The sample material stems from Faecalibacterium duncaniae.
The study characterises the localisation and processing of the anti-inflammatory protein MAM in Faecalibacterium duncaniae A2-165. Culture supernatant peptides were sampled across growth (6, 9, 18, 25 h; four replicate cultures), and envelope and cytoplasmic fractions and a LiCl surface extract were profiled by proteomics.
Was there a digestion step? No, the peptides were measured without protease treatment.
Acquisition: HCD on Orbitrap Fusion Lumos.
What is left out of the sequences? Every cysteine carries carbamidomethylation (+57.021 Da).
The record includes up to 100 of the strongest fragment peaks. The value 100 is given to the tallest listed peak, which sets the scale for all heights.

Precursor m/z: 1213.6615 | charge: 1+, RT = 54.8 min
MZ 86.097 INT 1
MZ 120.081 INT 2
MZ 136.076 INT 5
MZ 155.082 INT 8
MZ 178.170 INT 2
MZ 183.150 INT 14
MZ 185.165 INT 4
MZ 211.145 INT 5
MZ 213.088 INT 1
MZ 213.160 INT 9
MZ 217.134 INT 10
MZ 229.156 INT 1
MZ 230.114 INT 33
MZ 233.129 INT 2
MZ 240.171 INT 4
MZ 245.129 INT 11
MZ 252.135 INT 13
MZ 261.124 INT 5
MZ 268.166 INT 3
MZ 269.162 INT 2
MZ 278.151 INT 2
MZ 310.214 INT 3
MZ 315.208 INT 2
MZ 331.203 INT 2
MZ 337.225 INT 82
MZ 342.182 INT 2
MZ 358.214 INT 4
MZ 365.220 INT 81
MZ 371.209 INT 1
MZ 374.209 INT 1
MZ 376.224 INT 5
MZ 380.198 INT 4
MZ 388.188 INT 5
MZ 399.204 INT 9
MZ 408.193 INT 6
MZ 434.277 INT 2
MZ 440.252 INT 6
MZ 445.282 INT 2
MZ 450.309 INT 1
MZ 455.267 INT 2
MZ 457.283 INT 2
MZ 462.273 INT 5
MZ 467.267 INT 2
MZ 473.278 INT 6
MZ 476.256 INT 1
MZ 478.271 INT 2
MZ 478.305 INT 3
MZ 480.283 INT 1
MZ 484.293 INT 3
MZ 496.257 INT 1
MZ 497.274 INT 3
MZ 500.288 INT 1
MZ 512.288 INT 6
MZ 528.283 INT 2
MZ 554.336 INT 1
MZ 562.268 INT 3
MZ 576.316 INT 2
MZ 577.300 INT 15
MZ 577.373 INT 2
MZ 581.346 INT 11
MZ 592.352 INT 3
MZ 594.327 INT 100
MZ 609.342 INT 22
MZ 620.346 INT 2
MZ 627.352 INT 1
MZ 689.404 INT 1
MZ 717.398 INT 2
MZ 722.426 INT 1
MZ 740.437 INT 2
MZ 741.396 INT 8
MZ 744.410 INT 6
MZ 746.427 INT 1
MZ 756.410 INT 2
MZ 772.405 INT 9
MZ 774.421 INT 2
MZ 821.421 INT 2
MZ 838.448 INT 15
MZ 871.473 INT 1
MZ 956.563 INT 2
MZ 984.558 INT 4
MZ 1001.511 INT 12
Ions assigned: 230.114: y2, 440.252: y4, 497.274: y5, 594.327: y6, 741.396: y7, 838.448: y8, 1001.511: y9, 213.160: b2, 376.224: b3, 473.278: b4, 620.346: b5, 717.398: b6, 774.421: b7, 871.473: b8, 984.558: b9, 577.300: y6-NH3, 821.421: y8-NH3, 756.410: b7-H2O, 185.165: a2, 445.282: a4, 592.352: a5, 689.404: a6, 746.427: a7, 956.563: a9, 252.135: int PGP, 268.166: int GPI, 342.182: int PFP, 365.220: int PGPI, 399.204: int PFPG, 408.193: int YPF, 462.273: int PGPIP, 496.257: int PFPGP, 609.342: int PFPGPI, 86.097: Imm-L/I, 120.081: Imm-F, 136.076: Imm-Y
Best candidate: LVYPFPGPIPN, 99%
Chemical formula: C61H88N12O14
Error: -0.1 ppm
Neutral mass: 1212.654 Da